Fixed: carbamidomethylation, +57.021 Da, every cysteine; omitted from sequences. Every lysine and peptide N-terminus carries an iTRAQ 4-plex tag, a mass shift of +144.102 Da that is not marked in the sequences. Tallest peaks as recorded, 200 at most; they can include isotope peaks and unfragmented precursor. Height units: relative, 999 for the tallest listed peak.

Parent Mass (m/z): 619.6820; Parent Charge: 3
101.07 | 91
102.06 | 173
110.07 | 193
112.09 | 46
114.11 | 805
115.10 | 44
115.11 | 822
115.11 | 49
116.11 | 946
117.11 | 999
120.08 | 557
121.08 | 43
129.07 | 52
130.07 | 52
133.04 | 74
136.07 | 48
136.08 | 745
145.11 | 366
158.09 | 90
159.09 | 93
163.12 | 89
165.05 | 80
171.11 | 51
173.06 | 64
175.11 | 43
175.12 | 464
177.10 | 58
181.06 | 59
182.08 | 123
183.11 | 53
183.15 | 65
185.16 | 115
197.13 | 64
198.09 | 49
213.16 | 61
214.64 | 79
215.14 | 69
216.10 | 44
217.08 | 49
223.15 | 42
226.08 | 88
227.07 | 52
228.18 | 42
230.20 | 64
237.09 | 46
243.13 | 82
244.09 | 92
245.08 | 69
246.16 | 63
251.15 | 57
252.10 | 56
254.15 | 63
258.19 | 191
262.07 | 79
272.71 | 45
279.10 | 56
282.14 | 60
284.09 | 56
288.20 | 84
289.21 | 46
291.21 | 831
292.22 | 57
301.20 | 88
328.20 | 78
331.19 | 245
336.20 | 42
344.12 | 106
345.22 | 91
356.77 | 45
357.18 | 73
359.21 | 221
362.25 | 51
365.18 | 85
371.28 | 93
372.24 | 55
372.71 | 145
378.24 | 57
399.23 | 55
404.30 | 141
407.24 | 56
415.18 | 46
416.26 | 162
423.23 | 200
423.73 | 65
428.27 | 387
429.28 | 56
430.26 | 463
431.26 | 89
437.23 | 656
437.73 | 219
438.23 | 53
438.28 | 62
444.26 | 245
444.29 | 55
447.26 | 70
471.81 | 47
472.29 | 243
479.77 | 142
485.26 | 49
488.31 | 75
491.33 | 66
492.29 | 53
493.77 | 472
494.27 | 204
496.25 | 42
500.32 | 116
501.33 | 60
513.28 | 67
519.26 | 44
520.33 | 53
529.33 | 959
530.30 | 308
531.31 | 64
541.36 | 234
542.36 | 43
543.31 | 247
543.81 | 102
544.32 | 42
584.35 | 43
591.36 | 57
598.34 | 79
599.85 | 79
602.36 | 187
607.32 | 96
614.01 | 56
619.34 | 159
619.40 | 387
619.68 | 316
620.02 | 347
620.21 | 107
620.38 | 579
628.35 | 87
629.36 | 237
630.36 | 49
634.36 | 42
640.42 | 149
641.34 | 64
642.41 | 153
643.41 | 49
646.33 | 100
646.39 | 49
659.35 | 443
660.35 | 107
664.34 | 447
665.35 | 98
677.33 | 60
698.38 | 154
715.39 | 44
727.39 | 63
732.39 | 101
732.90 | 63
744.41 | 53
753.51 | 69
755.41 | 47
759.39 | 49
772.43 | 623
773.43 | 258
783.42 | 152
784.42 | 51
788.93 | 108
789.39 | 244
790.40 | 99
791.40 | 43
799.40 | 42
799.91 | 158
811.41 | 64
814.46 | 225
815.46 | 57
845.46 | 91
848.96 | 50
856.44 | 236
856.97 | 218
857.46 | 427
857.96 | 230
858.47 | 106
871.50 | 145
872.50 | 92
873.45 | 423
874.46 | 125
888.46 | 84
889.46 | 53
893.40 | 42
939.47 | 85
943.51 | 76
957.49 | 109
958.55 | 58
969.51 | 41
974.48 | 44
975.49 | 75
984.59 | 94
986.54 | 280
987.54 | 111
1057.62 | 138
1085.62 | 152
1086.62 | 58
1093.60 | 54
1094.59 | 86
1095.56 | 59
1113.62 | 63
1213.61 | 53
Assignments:
imm(E): 102.06
imm(R-17): 112.09
tag reporter: 114.11
tag reporter: 115.10
tag reporter: 115.11
tag reporter: 115.11
tag reporter: 116.11
tag reporter: 117.11
cleaved tag: 145.11
y1-17: 158.09
y1: 175.12
b3-17^2: 243.13
y2: 288.20
y3-17: 328.20
y3: 345.22
int(LEN): 357.18
b5^2: 372.71
y4-17: 399.23
y4: 416.26
b6^2: 437.23
b6^2+i: 437.73
b6^2+2i: 438.23
b3-17: 485.26
b7^2: 493.77
b7^2+i: 494.27
y5-17: 513.28
y5: 530.30
y5+i: 531.31
b8^2: 543.31
b8^2+i: 543.81
b8^2+2i: 544.32
b4-17: 598.34
b9^2: 599.85
parent-17^3: 614.01
parent^3: 619.68
parent^3+i: 620.02
y6-18: 641.34
y6: 659.35
y6+i: 660.35
b5-17: 727.39
b5: 744.41
y7-17: 755.41
y7: 772.43
y7+i: 773.43
a6: 845.46
y8: 871.50
y8+i: 872.50
b6: 873.45
b6+i: 874.46
b7-17: 969.51
y9: 984.59
b7: 986.54
b7+i: 987.54
a8: 1057.62
b8: 1085.62
b8+i: 1086.62
y10: 1113.62
Peptide: SNRLEELVLENAGLR
How sure: confident, 99%
Formula: C76[13C]3H137N24[15N]O26
Calculated monoisotopic mass: 1856.0238 Da
Bonds covered: 10 of 14
Protein match: F-actin-uncapping protein LRRC16A (Carmil1, Q6EDY6)
Taxon: Mus musculus

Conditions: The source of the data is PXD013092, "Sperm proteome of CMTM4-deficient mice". Species: Mus musculus. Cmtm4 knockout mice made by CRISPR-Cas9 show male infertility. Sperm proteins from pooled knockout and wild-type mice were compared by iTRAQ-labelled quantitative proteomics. Recorded for this sample: material: sperm; itraq mix: Cmtm4 knockout and wild type. Protein cleavage by trypsin. Instrument used: Q Exactive.